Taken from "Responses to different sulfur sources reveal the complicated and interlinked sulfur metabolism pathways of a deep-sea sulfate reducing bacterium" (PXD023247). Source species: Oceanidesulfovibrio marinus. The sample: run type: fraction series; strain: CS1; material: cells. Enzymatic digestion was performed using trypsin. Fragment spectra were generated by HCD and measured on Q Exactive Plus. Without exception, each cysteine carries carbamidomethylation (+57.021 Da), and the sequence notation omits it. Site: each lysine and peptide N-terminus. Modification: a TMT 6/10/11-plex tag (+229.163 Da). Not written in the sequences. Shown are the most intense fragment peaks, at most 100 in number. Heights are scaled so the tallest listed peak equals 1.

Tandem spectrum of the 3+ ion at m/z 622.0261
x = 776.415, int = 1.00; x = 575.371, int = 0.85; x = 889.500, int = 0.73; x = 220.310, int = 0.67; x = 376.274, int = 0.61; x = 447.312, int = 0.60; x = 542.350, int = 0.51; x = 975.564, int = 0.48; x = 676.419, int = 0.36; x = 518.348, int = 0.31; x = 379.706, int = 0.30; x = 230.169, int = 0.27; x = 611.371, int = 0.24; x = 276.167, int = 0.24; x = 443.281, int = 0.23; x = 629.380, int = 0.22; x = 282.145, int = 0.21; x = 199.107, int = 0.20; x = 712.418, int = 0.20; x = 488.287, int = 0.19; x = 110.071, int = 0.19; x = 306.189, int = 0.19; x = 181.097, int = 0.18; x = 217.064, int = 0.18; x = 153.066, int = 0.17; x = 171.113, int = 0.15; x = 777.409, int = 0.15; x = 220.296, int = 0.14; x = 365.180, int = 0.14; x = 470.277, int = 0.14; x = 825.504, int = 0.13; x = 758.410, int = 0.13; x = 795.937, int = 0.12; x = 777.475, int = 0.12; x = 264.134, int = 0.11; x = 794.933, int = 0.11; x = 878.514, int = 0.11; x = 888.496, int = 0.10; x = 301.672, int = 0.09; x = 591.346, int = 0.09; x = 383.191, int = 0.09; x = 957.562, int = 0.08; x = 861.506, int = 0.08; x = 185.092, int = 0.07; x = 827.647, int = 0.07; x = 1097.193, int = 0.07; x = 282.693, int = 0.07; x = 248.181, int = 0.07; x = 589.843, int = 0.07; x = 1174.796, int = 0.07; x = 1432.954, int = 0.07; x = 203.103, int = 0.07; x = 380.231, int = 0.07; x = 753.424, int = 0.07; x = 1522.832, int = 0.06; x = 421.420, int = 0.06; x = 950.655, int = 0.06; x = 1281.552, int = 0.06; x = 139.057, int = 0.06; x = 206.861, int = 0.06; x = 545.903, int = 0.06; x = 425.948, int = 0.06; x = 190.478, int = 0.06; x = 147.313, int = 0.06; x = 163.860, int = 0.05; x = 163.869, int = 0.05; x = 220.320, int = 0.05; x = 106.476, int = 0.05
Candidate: AAAVSM(+15.99)IPTTTGAAK
Certainty: near certain
Calculated mass: 1863.0541 Da | Error: +1.3 ppm | Matched intensity: 62% | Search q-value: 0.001 | Protein match: Glyceraldehyde-3-phosphate dehydrogenase (gap, A0A6P1ZHM0) | Residues: 198-212 | Organism: Oceanidesulfovibrio marinus
Peak assignments:
171.113 int. AV
181.097 int. PT-H2O
185.092 int. TT-H2O
199.107 int. PT
203.103 int. TT
230.169 tag ion
376.274 y1
380.231 y6-H2O^2+
443.281 b3
447.312 y2
488.287 y8^2+
518.348 y3
542.350 b4
575.371 y4
611.371 b5-H2O
629.380 b5
676.419 y5
712.418 b6-CH4SO
758.410 b6-H2O
776.415 b6
825.504 b7-CH4SO
861.506 a7
878.514 y7
889.500 b7
957.562 y8-H2O
975.564 y8